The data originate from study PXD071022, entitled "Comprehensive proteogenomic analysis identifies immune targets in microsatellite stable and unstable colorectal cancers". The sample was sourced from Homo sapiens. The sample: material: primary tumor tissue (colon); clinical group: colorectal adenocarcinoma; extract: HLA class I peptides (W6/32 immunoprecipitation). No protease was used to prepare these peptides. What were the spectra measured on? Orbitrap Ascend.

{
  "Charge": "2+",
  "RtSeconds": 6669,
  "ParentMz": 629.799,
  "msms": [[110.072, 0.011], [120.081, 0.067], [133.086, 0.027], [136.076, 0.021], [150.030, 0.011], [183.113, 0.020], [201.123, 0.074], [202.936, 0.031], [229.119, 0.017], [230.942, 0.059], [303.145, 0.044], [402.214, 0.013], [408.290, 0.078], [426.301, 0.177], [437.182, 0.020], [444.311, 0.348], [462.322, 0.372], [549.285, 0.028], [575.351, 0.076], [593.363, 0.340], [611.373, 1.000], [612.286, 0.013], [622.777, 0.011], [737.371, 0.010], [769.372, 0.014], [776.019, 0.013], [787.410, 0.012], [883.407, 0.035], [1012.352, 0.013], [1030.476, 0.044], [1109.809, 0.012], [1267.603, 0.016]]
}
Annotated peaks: 303.145 y2 +HF; 402.214 y3 +V; 549.285 y4 +F; 769.372 y6 +GY; 883.407 y7 +N; 1030.476 y8 +F; 229.119 b2 +EV; 201.123 a2; 110.072 imm H; 120.081 imm F; 136.076 imm Y
Interpretation: EVFNGYFVHF 0.90
Chemical formula: C63H79N13O15
Calculated monoisotopic mass: 1257.5819 Da
Matched intensity: 12%
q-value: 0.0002
Measured neutral mass: 1257.583 Da